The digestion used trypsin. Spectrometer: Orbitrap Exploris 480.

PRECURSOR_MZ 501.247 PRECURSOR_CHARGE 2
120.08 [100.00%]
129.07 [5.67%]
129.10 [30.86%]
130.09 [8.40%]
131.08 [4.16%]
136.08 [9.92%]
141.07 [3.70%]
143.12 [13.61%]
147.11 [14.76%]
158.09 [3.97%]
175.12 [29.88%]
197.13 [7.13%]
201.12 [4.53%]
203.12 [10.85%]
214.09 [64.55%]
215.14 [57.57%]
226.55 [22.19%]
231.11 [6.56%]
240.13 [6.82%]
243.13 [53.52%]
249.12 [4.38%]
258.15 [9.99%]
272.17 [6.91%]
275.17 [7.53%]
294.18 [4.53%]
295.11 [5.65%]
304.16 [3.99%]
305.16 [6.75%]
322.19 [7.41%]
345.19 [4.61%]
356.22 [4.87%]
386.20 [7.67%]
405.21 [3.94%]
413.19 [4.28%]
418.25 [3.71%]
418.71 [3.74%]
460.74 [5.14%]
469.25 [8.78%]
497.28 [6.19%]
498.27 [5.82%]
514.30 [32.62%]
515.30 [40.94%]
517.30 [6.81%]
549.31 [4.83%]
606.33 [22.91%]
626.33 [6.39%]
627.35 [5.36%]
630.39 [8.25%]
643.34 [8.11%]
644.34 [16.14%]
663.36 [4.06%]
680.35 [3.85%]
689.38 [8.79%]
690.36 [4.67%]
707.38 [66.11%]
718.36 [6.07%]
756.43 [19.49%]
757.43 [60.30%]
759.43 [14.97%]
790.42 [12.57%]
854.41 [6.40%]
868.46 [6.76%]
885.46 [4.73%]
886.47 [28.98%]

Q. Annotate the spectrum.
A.
120.08  imm(F)
158.09  y1-17
175.12  y1
231.11  b2-64
295.11  b2
305.16  y2-17
322.19  y2
345.19  y6-18(2+)
386.20  TGNI internal
418.25  y3-17
418.71  y7-18(2+)
469.25  prec-64(2+)
549.31  y4
606.33  y5
689.38  y6-18
707.38  y6
790.42  y7-64
854.41  y7

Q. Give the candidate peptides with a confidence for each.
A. FM(+15.99)TGNIFR - confident, 99%
Probable co-eluting peptide: IEIEPLER [z=2] - b2 243.13, y2 304.16, b3 356.22, y4 514.30, y5 643.34, y6 756.43, y7 885.46